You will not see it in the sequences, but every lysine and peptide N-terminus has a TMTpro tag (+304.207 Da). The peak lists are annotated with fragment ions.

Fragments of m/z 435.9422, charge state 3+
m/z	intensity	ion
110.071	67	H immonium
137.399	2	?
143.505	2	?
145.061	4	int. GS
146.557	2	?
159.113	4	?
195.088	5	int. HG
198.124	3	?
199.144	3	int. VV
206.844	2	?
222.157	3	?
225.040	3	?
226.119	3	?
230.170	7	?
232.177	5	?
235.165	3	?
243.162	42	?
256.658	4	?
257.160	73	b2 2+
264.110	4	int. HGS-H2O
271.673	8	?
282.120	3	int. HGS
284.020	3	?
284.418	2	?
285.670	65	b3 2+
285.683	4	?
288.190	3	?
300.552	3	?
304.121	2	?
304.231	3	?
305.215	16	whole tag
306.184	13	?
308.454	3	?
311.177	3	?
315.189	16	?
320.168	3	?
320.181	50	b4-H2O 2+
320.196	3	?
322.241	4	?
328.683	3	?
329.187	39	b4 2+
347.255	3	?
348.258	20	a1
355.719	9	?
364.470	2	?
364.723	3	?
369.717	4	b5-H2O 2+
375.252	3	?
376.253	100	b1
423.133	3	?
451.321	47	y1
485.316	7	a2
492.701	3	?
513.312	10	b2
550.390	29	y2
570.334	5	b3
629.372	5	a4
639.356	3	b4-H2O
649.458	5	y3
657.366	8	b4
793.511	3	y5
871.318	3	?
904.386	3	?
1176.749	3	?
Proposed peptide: AHGSVVK (0.99)
PTMs: only the fixed ones
Calculated monoisotopic mass: 1304.8062 Da
Precursor error: -1.1 ppm
Explained intensity: 74%
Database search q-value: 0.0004
Source protein: Cytochrome c oxidase subunit 4 isoform 1, mitochondrial (Cox4i1, P19783)
Position in protein: 23-29
Precursor neutral mass: 1304.805 Da
Order not shown by the fragments: none

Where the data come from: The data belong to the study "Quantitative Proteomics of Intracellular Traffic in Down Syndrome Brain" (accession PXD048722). Taxon: Mus musculus. The sample: strain: Ts65Dn x B6C3F1 offspring; material: cerebral cortex synaptic fraction; extract: Triton-insoluble synaptic fraction. For digestion, trypsin was used. Acquisition instrument: Orbitrap Fusion.